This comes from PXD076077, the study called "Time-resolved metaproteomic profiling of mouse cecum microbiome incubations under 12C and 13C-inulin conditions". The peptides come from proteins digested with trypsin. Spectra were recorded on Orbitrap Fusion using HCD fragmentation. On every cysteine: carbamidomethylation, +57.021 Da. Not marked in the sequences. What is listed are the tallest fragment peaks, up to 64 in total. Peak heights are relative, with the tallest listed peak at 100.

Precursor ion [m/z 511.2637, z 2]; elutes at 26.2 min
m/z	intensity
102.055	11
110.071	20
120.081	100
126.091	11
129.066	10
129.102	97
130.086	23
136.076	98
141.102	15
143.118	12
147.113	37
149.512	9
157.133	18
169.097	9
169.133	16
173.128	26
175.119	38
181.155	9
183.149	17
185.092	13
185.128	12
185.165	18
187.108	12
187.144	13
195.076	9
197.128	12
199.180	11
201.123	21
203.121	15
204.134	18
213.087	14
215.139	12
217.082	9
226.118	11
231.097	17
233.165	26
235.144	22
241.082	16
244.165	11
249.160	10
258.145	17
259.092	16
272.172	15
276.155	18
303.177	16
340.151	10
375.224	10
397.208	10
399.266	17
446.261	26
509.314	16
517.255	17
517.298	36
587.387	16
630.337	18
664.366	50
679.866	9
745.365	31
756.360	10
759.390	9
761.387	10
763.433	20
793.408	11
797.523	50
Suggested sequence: EEVFAAVEK [99%]
Chemical formula: C46H72N10O16; Theoretical neutral mass: 1020.5128 Da; Mass error: +0.1 ppm; Matched intensity: 38%; Cleavages seen: 7 of 8; Precursor neutral mass: 1020.513 Da; Residues whose order the peaks leave open: none
What each peak is:
m/z 120.081: Imm-F
m/z 129.102: y1-H2O+
m/z 664.366: y6+
m/z 147.113: y1+
m/z 517.298: y5+
m/z 446.261: y4+
m/z 130.086: y1-NH3+
m/z 763.433: y7+
m/z 276.155: y2+
m/z 231.097: a2+
m/z 258.145: y2-H2O+
m/z 241.082: b2-H2O+
m/z 259.092: b2+
m/z 102.055: a1+
m/z 340.151: b3-H2O+
m/z 375.224: y3+